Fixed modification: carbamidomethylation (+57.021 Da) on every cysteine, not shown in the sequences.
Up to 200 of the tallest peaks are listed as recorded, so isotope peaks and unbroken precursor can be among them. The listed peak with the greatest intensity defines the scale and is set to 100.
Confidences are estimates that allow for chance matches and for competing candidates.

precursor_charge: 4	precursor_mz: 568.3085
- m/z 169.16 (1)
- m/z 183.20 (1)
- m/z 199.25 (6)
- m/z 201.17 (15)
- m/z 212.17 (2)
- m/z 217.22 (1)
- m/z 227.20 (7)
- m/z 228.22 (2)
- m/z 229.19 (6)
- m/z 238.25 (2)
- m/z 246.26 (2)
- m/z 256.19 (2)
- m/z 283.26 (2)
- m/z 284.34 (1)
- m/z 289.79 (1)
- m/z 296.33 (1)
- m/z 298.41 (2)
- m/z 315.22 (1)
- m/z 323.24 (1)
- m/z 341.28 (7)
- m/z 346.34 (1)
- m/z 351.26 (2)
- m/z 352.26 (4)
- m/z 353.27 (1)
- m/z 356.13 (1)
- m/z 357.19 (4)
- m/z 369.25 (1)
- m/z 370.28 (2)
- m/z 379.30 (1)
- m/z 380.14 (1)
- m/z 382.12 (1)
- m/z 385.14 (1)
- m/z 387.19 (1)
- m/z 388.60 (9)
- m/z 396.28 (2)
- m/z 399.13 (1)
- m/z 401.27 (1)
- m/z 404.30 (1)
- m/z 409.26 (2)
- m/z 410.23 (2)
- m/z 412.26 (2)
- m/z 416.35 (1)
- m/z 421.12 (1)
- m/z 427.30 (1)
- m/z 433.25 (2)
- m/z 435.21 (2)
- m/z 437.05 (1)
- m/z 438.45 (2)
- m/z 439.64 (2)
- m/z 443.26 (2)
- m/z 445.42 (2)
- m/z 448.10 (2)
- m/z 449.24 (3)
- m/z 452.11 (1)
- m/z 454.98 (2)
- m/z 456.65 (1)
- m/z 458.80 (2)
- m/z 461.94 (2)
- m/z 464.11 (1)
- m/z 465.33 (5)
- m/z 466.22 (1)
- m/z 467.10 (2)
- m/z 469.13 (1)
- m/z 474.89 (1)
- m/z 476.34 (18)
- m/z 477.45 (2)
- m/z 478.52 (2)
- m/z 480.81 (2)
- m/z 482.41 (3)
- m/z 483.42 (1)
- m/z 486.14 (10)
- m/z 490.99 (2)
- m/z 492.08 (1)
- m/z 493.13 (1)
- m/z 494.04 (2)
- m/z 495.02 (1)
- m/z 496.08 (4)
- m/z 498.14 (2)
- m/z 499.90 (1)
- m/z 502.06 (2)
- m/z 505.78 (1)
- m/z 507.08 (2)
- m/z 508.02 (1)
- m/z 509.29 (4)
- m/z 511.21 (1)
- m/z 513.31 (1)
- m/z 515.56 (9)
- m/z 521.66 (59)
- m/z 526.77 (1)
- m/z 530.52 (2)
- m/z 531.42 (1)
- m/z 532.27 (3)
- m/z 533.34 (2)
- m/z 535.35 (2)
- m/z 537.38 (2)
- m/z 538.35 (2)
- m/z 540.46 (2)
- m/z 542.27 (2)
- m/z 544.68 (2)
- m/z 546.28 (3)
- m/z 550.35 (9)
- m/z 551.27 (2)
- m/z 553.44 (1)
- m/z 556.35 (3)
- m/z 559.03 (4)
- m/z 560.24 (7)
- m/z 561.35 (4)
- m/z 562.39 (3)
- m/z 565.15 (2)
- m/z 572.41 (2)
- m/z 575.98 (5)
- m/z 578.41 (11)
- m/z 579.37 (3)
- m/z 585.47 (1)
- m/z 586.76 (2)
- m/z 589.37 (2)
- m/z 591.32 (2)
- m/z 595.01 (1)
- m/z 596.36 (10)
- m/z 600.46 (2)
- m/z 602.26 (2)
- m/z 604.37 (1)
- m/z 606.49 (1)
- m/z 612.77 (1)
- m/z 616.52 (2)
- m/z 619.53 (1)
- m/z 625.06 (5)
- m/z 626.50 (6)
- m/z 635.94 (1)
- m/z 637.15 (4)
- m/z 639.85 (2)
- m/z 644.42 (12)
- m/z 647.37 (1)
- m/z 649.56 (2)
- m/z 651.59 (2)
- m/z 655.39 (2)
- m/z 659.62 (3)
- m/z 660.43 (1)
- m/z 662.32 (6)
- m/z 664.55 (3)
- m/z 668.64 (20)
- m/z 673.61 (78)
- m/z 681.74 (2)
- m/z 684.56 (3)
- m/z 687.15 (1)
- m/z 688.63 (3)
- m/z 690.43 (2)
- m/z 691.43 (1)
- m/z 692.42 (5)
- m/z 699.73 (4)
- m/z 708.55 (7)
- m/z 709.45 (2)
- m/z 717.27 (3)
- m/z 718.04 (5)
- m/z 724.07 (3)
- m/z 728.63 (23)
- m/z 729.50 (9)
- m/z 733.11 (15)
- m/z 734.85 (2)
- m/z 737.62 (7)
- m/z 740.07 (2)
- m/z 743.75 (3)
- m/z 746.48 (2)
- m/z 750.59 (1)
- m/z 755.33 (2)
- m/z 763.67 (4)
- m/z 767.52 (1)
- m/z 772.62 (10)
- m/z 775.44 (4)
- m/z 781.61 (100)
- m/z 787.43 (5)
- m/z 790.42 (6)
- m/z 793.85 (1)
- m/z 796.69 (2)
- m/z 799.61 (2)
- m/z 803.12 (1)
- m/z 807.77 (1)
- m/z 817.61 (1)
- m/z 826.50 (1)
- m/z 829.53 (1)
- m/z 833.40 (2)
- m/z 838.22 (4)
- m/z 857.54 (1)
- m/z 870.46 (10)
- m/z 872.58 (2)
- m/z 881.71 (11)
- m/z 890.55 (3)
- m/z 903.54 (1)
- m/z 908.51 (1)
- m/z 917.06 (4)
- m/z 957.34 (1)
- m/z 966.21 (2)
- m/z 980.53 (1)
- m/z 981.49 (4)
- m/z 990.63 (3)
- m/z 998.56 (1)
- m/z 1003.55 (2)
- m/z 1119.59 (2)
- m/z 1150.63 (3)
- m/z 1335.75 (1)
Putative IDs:
  ILNPASIPEGQFIDSRKGAEK	very strong, 99%
Chemical formula: C100H164N28O32 | Mass error: -0.8 ppm | Share of listed intensity explained: 38% | Bonds covered: 13 of 20 | Source protein: Myosin-6 (LOC110087834, A0ABM5EJ37) | Organism: Pogona vitticeps | Residues whose order the peaks leave open: G10-Q11, S15-R16, K17-K21
Assignments: 199.25 (a2); 227.20 (b2); 341.28 (b3); 388.60 (y7++); 509.29 (b5); 521.66 (y14+++); 532.27 (y5); 575.98 (y10++); 578.41 (b6-H2O); 596.36 (b6); 644.42 (y18+++); 668.64 (y12++); 692.42 (b7-NH3); 733.11 (y13++); 772.62 (y14-H2O++); 775.44 (y7); 781.61 (y14++); 870.46 (b16++); 881.71 (y16++); 890.55 (y8); 917.06 (y17++); 1003.55 (y9); 1150.63 (y10)

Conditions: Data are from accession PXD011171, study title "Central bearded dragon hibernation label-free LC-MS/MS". The sample was prepared from Pogona vitticeps. The digesting enzyme was trypsin. The peptides were measured on Orbitrap Fusion Lumos. Fragment masses are of low resolution, good to about 0.5 m/z.